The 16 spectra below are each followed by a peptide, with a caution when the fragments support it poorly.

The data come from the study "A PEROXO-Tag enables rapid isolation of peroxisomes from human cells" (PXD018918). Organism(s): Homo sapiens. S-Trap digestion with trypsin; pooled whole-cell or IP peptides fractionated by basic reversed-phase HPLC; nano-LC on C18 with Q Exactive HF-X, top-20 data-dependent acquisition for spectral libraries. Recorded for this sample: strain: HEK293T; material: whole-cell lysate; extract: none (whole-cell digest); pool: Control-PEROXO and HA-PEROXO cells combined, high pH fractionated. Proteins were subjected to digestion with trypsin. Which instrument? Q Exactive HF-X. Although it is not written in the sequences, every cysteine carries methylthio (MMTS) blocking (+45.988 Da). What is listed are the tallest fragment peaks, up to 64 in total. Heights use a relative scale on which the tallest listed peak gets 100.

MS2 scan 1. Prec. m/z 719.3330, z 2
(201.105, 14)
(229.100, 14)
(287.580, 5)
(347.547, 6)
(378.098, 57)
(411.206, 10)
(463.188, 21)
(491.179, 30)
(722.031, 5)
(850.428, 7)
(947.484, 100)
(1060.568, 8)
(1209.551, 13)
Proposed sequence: PMCIPPSYADLGK
Confidence: 0.90
Other candidates: none found
Bonds covered: 4 of 12
What each peak is:
a2 201.105
b2 229.100
b3 378.098
a4 463.188
b4 491.179
y8 850.428
y9 947.484
y10 1060.568
y11 1209.551

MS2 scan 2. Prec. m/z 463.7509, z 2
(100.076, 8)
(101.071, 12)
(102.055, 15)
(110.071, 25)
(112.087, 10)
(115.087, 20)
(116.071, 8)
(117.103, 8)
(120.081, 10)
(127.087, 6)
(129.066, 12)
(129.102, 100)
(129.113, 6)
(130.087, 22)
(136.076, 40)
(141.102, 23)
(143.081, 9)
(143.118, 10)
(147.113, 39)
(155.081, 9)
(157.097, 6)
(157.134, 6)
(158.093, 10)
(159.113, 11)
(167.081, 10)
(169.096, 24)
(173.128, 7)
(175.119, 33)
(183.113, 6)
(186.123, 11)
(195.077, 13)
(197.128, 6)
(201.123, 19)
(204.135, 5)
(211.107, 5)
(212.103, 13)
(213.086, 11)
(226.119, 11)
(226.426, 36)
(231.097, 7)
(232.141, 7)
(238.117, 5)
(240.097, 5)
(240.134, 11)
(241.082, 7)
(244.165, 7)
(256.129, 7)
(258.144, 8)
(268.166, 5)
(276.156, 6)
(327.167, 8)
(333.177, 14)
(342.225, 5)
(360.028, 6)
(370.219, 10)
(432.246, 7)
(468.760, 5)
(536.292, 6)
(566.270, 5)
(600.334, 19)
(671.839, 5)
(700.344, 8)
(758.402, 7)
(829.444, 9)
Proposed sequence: PAASPAVGEK
Confidence: 0.99
Other candidates: none found
Bonds covered: 8 of 9
What each peak is:
imm E 102.055
y1-H2O 129.102
y1-NH3 130.087
a2 141.102
y1 147.113
b2 169.096
internal ASP-H2O 238.117
b3 240.134
internal ASP 256.129
y2-H2O 258.144
internal PAV 268.166
y2 276.156
b4 327.167
y3 333.177
y4 432.246
y6 600.334
y8 758.402
y9 829.444

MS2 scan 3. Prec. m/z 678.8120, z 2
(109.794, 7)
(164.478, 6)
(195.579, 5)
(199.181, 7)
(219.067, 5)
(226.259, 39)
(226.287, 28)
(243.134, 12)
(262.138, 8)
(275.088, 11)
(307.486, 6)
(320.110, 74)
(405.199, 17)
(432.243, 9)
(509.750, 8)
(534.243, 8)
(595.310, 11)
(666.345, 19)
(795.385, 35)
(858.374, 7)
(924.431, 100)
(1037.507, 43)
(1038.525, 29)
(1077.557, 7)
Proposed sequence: CGLIEEAYGLDK
Confidence: 0.99
Other candidates: none found
Bonds covered: 7 of 11
What each peak is:
internal IE 243.134
y2 262.138
b3 320.110
y4 432.243
y5 595.310
y6 666.345
y7 795.385
y8 924.431
y9 1037.507

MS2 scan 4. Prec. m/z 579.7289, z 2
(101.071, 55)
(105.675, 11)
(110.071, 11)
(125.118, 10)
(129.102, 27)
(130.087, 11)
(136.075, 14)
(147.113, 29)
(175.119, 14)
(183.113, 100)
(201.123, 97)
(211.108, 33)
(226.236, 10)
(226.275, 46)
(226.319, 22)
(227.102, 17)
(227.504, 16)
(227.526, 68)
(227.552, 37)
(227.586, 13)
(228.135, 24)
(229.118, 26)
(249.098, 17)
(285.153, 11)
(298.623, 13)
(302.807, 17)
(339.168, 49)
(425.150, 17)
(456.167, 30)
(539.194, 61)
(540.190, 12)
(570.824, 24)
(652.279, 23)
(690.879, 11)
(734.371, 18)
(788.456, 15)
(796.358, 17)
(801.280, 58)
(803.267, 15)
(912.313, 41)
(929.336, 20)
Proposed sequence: EVQCINCEK picked at isotope +1
Confidence: 0.99
Other candidates: none found
Bonds covered: 6 of 8
What each peak is:
imm Q 101.071
y1-H2O 129.102
y1-NH3 130.087
y1 147.113
a2 201.123
b2-H2O 211.108
internal VQ 228.135
b2 229.118
b3-H2O 339.168
y3 425.150
y7-H2O++ 456.167
y4 539.194
y5 652.279
y6 801.280
y7-NH3 912.313
y7 929.336

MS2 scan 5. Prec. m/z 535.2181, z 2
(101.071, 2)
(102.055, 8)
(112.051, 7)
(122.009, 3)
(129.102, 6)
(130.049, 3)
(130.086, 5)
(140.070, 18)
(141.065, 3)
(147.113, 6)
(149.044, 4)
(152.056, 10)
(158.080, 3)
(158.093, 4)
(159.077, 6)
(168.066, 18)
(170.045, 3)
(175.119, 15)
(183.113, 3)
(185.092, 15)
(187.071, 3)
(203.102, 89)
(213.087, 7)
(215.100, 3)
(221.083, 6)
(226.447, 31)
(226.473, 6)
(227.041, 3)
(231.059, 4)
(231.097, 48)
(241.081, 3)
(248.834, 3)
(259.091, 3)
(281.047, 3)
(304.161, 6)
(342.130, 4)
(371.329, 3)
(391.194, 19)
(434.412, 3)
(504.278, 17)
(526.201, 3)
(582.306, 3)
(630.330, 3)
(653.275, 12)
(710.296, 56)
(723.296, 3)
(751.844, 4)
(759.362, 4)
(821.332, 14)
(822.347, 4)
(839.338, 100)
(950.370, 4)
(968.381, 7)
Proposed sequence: TEEGCLSER
Confidence: 0.99
Other candidates: none found
Bonds covered: 8 of 8
What each peak is:
imm E 102.055
y1-NH3 158.093
internal EG-CO 159.077
y1 175.119
internal EG 187.071
a2 203.102
b2-H2O 213.087
b2 231.097
internal EE-H2O 241.081
internal EE 259.091
y2 304.161
b3-H2O 342.130
y3 391.194
y4 504.278
y5 653.275
y6 710.296
y7-H2O 821.332
y7 839.338
y8-H2O 950.370
y8 968.381

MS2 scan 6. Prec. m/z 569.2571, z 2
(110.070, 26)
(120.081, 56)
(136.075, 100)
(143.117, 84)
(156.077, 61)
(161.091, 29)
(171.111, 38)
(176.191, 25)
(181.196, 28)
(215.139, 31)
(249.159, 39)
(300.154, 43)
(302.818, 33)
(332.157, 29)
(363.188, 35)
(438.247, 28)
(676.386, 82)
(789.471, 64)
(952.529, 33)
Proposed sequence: AVEIFTTCAH
Confidence: 0.30
Other candidates: none found
What each peak is:
imm H 110.070
imm F 120.081
a2 143.117
y1 156.077
b2 171.111
b3 300.154

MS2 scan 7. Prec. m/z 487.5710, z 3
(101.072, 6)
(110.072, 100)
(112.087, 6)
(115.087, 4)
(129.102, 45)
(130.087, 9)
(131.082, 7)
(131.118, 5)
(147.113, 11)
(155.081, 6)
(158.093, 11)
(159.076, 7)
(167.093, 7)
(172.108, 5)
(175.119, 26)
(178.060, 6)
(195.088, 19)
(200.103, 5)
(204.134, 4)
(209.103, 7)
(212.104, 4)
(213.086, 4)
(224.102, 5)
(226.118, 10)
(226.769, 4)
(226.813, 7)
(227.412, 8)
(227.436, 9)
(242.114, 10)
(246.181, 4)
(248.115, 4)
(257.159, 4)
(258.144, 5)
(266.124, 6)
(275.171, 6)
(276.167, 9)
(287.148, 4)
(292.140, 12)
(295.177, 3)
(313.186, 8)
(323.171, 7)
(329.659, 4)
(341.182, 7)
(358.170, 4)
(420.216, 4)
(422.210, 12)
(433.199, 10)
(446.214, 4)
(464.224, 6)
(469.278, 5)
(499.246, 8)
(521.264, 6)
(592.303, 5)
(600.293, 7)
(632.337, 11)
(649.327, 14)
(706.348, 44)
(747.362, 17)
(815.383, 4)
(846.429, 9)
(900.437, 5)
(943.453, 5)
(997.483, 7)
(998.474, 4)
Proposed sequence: PGHATPGHGGATSSAR
Confidence: 0.99
Other candidates: none found
Bonds covered: 11 of 15
What each peak is:
imm H 110.072
imm R-NH3 112.087
internal SA-CO 131.082
b2 155.081
y1-NH3 158.093
internal SA 159.076
internal GH-CO 167.093
y1 175.119
internal GH 195.088
internal HA 209.103
internal GHA 266.124
b3 292.140
y4 420.216
y9++ 422.210
b5-H2O 446.214
b5 464.224
y11++ 499.246
y5 521.264
y6 592.303
b7-H2O 600.293
y7 649.327
y8 706.348
y10 900.437
y11 997.483

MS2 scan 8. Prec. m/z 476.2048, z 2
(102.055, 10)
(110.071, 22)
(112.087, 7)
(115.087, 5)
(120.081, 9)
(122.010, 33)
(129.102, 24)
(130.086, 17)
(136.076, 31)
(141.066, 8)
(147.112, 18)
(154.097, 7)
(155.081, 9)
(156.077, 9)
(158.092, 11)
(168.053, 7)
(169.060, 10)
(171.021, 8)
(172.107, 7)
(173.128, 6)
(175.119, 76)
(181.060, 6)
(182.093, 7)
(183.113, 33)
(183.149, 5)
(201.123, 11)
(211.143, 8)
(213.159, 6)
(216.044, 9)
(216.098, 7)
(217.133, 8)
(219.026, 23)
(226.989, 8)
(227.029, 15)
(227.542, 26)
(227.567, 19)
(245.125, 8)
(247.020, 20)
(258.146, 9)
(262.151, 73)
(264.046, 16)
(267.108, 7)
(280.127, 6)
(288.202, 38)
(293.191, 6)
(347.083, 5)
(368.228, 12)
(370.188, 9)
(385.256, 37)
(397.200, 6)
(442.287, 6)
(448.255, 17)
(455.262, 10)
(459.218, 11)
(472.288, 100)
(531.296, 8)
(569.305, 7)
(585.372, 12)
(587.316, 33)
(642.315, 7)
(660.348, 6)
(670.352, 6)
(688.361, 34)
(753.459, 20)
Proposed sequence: CNTDSPLR
Confidence: 0.99
Other candidates: none found
Bonds covered: 6 of 7
What each peak is:
imm R-NH3 112.087
a1 122.010
y1-NH3 158.092
y1 175.119
internal PL-CO 183.149
internal PL 211.143
internal NT 216.098
b2-NH3 247.020
b2 264.046
y2 288.202
b3-H2O 347.083
y3-NH3 368.228
y3 385.256
y4-NH3 455.262
y4 472.288
y5-H2O 569.305
y5 587.316
y6-H2O 670.352
y6 688.361

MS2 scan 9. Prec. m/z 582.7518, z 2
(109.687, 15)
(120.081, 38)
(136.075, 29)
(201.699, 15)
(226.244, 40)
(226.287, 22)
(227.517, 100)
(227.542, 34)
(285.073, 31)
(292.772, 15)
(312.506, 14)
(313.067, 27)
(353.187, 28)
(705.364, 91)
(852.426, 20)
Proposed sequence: YCFPNYVGR
Confidence: 0.60
Other candidates: none found
What each peak is:
imm F 120.081
imm Y 136.075
a2 285.073
b2 313.067
y6++ 353.187
y6 705.364
y7 852.426

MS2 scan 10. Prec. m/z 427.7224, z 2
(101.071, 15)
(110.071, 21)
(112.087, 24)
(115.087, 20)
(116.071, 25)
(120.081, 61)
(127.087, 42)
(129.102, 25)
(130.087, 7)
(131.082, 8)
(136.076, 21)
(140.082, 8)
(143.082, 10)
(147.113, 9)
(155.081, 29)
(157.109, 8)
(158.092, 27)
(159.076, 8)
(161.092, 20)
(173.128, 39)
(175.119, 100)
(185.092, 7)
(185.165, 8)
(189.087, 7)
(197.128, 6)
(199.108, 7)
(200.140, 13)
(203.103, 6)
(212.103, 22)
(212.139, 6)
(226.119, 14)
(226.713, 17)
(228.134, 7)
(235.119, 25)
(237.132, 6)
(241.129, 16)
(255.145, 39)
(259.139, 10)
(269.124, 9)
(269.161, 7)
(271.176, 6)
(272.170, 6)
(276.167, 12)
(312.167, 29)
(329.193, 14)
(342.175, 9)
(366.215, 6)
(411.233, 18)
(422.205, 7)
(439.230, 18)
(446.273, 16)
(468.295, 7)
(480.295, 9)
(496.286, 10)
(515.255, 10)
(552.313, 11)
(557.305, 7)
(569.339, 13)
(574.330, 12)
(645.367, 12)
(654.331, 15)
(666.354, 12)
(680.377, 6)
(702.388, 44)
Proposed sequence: TSNIYTR
Confidence: 0.99
Other candidates: none found
Bonds covered: 5 of 6
What each peak is:
imm R-NH3 112.087
imm Y 136.076
y1-H2O 157.109
y1-NH3 158.092
a2 161.092
y1 175.119
b2 189.087
y2-NH3 259.139
y2 276.167
y3-NH3 422.205
y3 439.230
y4 552.313
y5 666.354

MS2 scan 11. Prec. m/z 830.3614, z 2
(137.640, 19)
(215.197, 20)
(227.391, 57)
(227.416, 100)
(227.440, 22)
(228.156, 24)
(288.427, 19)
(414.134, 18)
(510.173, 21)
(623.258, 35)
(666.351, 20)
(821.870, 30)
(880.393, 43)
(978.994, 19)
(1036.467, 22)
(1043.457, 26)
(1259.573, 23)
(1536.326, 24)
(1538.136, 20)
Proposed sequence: GVNEDTYSGILDCAR picked at isotope +1
Confidence: 0.90
Other candidates: none found
Bonds covered: 4 of 14
What each peak is:
y4 510.173
y5 623.258
y8 880.393
y9 1043.457

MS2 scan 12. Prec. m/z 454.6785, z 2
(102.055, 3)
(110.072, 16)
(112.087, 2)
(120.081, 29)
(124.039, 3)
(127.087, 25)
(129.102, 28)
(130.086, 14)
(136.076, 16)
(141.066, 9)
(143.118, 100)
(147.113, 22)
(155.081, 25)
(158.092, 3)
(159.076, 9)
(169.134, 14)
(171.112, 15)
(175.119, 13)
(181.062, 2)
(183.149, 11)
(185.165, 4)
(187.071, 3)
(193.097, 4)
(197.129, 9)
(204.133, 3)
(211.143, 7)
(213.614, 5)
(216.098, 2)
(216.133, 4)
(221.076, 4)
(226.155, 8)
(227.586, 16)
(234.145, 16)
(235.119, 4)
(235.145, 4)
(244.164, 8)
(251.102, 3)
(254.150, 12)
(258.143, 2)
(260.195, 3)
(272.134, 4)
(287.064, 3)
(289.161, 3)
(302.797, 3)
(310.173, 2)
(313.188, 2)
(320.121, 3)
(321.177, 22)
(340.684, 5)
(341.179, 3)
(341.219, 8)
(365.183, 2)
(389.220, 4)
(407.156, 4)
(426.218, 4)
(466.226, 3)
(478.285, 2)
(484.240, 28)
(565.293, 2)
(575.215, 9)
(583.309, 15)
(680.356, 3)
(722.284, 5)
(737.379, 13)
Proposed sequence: GEFCHNR
Confidence: 0.85
Other candidates: none found
Bonds covered: 5 of 6
What each peak is:
imm E 102.055
imm H 110.072
imm R-NH3 112.087
imm F 120.081
y1-NH3 158.092
a2 159.076
y1 175.119
b2 187.071
y2-NH3 272.134
y2 289.161
y3 426.218
y4 575.215
y5 722.284

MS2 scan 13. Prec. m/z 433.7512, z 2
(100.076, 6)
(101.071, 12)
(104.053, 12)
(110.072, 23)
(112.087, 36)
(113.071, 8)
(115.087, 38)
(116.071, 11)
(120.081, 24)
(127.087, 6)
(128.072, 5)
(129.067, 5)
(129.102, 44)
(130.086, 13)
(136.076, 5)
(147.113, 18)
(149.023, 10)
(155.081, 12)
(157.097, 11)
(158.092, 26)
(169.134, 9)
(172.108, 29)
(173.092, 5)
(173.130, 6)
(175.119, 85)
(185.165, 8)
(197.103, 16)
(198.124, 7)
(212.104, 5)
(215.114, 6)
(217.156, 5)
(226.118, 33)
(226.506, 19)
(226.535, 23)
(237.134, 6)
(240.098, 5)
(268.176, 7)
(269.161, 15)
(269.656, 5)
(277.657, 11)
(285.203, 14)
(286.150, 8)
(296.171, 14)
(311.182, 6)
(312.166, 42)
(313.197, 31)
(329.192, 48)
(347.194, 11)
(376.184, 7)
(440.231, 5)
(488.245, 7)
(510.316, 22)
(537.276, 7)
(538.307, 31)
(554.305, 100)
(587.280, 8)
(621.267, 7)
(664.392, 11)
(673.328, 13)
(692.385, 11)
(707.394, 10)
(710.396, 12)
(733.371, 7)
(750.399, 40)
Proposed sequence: VGRPQPGR
Confidence: 0.85
Other candidates: none found
Bonds covered: 4 of 7
What each peak is:
imm Q 101.071
imm R-NH3 112.087
internal PG-CO 127.087
a2 129.102
internal PG 155.081
b2 157.097
y1-NH3 158.092
y1 175.119
internal PQ-CO 198.124
y2-NH3 215.114
internal PQ 226.118
b5++ 269.656
y5++ 277.657
a3 285.203
b3-NH3 296.171
y3-H2O 311.182
y3-NH3 312.166
b3 313.197
y3 329.192
y6-NH3++ 347.194
y4-NH3 440.231
a5 510.316
y5-NH3 537.276
b5 538.307
y5 554.305
a7 664.392
b7 692.385
y6 710.396
y7-NH3 750.399

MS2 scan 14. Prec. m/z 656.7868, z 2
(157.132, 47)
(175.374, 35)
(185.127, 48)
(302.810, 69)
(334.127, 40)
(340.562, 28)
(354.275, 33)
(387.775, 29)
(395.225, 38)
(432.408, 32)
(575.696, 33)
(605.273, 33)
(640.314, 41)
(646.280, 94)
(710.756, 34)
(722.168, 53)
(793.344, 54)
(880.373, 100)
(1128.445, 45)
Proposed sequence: ALCVSFPQPCR
Confidence: 0.99
Other candidates: none found
Bonds covered: 5 of 10
What each peak is:
a2 157.132
b2 185.127
b3 334.127
y5 646.280
y6 793.344
y7 880.373
y9 1128.445

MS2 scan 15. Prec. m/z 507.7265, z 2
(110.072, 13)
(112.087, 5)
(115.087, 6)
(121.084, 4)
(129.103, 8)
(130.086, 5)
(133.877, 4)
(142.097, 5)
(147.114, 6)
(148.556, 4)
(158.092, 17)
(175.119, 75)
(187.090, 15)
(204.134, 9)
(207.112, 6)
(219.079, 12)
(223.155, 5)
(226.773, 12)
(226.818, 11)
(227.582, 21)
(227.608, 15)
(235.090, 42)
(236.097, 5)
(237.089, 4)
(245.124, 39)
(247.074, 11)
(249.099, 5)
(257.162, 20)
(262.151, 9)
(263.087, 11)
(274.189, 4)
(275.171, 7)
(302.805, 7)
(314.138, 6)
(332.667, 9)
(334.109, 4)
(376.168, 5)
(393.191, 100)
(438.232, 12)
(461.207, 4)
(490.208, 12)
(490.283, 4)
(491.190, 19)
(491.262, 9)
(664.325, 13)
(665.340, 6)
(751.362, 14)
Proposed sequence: CLSPEYAGK picked at isotope +1
Confidence: 0.99
Other candidates: none found
Bonds covered: 6 of 8
What each peak is:
y1-H2O 129.103
y1-NH3 130.086
y1 147.114
y2 204.134
a2 235.090
y3-H2O 257.162
b2 263.087
y3 275.171
y6++ 332.667
y4 438.232
y6 664.325
y7 751.362

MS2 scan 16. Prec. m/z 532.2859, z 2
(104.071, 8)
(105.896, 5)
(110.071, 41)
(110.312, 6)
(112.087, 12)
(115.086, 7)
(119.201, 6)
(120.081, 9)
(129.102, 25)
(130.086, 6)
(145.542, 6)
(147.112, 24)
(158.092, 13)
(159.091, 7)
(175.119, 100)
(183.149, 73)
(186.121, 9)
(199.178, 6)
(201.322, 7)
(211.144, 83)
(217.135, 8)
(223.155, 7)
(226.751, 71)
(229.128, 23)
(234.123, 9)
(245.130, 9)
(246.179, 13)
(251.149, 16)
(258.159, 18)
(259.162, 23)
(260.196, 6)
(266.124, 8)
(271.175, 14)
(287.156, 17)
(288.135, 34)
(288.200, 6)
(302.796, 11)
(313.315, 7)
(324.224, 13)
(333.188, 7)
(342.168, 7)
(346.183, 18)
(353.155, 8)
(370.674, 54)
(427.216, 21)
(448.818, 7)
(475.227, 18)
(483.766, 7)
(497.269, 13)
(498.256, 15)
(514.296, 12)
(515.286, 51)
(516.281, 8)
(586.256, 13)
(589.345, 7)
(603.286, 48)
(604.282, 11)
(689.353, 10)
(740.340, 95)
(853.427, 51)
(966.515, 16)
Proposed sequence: PLIHQEGNR
Confidence: 0.99
Other candidates: none found
Bonds covered: 7 of 8
What each peak is:
imm H 110.071
imm R-NH3 112.087
y1-NH3 158.092
y1 175.119
a2 183.149
b2 211.144
internal IH-CO 223.155
internal IH 251.149
internal HQ 266.124
b3 324.224
y3 346.183
y6++ 370.674
y7++ 427.216
y4 475.227
y8++ 483.766
y5-NH3 586.256
b5 589.345
y5 603.286
y6 740.340
y7 853.427
y8 966.515